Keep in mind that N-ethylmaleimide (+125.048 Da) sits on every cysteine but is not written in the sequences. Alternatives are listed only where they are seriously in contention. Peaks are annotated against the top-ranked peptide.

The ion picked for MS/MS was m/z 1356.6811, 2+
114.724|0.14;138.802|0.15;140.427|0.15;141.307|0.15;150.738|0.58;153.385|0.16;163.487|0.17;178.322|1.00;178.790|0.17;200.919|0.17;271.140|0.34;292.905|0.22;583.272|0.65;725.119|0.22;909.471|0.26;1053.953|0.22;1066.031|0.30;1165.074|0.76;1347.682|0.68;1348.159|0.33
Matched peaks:
583.272 y5+
909.471 y8+
1066.031 y20++
1165.074 y22++
271.140 b3+
1347.682 prec-H2O++
1348.159 prec-NH3++
Sequence: AAQLPTGASTPSRPQPQDNIVSFSDK [60%]

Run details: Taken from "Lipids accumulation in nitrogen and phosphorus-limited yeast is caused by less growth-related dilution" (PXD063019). The study covers Yarrowia lipolytica and Rhodotorula toruloides. Protease for the digest: trypsin. How were the ions fragmented? By HCD.